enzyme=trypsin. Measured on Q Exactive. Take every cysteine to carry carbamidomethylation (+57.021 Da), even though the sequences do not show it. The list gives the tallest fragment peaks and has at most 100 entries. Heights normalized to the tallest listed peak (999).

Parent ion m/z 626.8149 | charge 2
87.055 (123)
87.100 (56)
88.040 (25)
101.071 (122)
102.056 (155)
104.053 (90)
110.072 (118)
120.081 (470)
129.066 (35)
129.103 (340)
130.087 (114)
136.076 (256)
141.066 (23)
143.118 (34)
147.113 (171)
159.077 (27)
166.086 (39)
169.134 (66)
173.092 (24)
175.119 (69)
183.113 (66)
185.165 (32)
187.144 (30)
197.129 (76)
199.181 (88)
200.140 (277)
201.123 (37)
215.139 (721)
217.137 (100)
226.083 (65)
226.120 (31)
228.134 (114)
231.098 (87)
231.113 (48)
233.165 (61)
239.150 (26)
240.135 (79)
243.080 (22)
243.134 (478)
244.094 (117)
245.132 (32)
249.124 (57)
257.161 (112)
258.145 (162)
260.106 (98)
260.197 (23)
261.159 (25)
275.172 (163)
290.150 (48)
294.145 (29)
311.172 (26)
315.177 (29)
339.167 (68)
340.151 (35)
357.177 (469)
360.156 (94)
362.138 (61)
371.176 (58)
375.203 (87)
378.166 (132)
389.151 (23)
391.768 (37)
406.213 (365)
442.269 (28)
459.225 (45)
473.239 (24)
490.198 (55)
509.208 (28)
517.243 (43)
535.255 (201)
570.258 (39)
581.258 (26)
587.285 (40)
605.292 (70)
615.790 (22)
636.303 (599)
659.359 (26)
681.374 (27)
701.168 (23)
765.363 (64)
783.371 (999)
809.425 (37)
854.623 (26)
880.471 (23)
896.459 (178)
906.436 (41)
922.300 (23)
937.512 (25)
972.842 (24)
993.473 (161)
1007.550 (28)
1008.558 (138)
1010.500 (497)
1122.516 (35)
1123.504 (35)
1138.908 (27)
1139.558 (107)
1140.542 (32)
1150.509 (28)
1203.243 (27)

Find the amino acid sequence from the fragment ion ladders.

Charge 2+ and m/z 626.8149 put the neutral mass of the precursor at 1251.615 Da.

y fragments, read from the C-terminus, starting with one water and one proton (19.018):
y1 147.113: +128.095 = K
y2 275.172: +128.059 = Q
y3 406.213: +131.041 = M
y4 535.255: +129.042 = E
y5 636.303: +101.048 = T
y6 783.371: +147.068 = F
y7 896.459: +113.088 = L/I
y8 1010.500: +114.041 = N
Going from the last y ion to the whole peptide (MH+): 242.12 = tentatively E + L/I, or K + N, order unknown

We read the b series from the N-terminus, starting from a proton (1.007):
b2 243.134: +242.127 = tentatively E + L/I, or K + N, order unknown
b3 357.177: +114.043 = N

From these steps alone: [242.127 Da]NLFTEMQK. I and L are not distinguished.

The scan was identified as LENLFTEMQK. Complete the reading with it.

LE weighs 242.127, for the gap of 242.127.
Calculated mass 1251.617 Da; observed 1251.615 Da.

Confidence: confident
Explained peaks:
m/z 87.055: immonium N
m/z 101.071: immonium Q
m/z 102.056: immonium E
m/z 104.053: immonium M
m/z 120.081: immonium F
m/z 129.103: y1-H2O
m/z 130.087: y1-NH3
m/z 147.113: y1
m/z 200.140: internal NL-CO
m/z 215.139: a2
m/z 226.083: internal EN-H2O
m/z 228.134: internal NL
m/z 231.098: internal TE
m/z 231.113: internal FT-H2O
m/z 233.165: internal LF-CO
m/z 243.134: b2
m/z 244.094: internal EN
m/z 249.124: internal FT
m/z 257.161: y2-H2O
m/z 258.145: y2-NH3
m/z 260.106: internal MQ
m/z 261.159: internal LF
m/z 275.172: y2
m/z 339.167: b3-H2O
m/z 340.151: b3-NH3
m/z 357.177: b3
m/z 360.156: internal FTE-H2O
m/z 362.138: internal TEM
m/z 375.203: internal NLF
m/z 378.166: internal FTE
m/z 389.151: internal EMQ
m/z 406.213: y3
m/z 490.198: internal TEMQ
m/z 509.208: internal FTEM
m/z 517.243: y4-H2O
m/z 535.255: y4
m/z 636.303: y5
m/z 765.363: y6-H2O
m/z 783.371: y6
m/z 896.459: y7
m/z 993.473: y8-NH3
m/z 1010.500: y8
m/z 1122.516: y9-NH3